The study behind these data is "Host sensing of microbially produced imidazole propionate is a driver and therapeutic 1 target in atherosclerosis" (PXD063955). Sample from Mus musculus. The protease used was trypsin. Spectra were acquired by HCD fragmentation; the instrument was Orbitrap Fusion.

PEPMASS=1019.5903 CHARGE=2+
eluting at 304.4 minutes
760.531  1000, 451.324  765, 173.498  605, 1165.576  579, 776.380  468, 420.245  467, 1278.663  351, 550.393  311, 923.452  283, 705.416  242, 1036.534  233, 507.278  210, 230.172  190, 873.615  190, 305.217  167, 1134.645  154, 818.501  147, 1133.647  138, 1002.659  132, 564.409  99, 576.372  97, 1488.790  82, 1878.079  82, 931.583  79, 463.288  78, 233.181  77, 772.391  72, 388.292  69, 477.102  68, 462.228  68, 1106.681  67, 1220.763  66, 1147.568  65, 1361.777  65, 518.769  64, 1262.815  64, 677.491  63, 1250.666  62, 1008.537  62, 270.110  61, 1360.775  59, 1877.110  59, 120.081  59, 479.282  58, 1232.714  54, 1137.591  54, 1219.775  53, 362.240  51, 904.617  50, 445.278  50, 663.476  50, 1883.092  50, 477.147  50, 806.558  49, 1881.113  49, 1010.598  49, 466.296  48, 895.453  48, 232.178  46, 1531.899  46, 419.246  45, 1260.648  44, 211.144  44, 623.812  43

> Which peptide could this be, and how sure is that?
[TMTpro]-DSPGDFLELPIVK[TMTpro]
Match probability: 99%

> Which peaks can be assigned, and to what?
Imm-F	120.081
internal LP	211.144
internal PGD	270.110
tag ion	305.217
b1	420.245
y1	451.324
a2	479.282
b2	507.278
y2	550.393
y3	663.476
y4	760.531
b5	776.380
y5	873.615
a6	895.453
b6	923.452
y6	1002.659
a7	1008.537
precursor-H2O^2+	1010.598
b7	1036.534
b8-H2O	1147.568
b8	1165.576
a9	1250.666
b9-H2O	1260.648
y8	1262.815
b9	1278.663
b11	1488.790
Apparently also in the isolation window: [TMTpro]-GTIEILSDVQLIK[TMTpro]/2 at m/z 1019.13, with b2 463.288, y2 564.409, b3 576.372, y3 677.491, b4 705.416, b5 818.501, y5 904.617, b6 931.583, y7 1106.681, b8 1133.647, y8 1219.775, b9 1232.714, b10 1360.775